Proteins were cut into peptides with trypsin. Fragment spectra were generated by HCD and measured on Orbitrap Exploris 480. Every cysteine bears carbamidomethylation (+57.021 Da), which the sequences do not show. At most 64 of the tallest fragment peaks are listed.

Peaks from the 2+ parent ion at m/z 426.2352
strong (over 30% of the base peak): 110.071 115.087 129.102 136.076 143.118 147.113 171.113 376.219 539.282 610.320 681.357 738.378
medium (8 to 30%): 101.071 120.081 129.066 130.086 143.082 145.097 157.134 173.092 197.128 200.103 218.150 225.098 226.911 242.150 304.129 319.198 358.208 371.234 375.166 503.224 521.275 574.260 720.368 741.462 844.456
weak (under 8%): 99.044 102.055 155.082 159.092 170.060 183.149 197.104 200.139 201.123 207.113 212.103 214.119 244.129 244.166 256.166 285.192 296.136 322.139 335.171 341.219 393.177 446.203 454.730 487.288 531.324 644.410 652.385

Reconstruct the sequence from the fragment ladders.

Precursor neutral mass is 850.456 Da (m/z 426.2352, charge state 2+).

For the y series, read from the C-terminus and start from water plus a proton (19.018):
y1 147.113: +128.095 = K
y2 218.150: +71.037 = A
y3 319.198: +101.048 = T
y4 376.219: +57.021 = G
y5 539.282: +163.063 = Y
y6 610.320: +71.038 = A
y7 681.357: +71.037 = A
y8 738.378: +57.021 = G
Last y ion to MH+: 113.09 = L/I

b series, N-terminal residue first, counted from a proton (1.007):
b2 171.113: +170.106 = a gap that may be A + V, or G + L/I (this step gives no order)
b3 242.150: +71.037 = A

LGAAYGTAK is the matched peptide, and its calculated mass is 850.455 Da. Note that the steps do not separate L from I.

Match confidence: very strong, 99%
Peak annotations:
738.38  y8
171.11  b2
129.10  y1-H2O
539.28  y5
147.11  y1
136.08  Imm-Y
376.22  y4
610.32  y6
681.36  y7
115.09  internal AA-CO
143.12  a2
130.09  y1-NH3
218.15  y2
242.15  b3
143.08  internal AA
319.20  y3
145.10  internal TA-CO
358.21  y4-H2O
200.10  internal GAA
101.07  internal GA-CO
173.09  internal TA
720.37  y8-H2O
304.13  internal YGT-H2O
521.28  y5-H2O
129.07  internal GA
200.14  y2-H2O
322.14  internal YGT
155.08  internal TA-H2O
201.12  y2-NH3
393.18  internal AYGT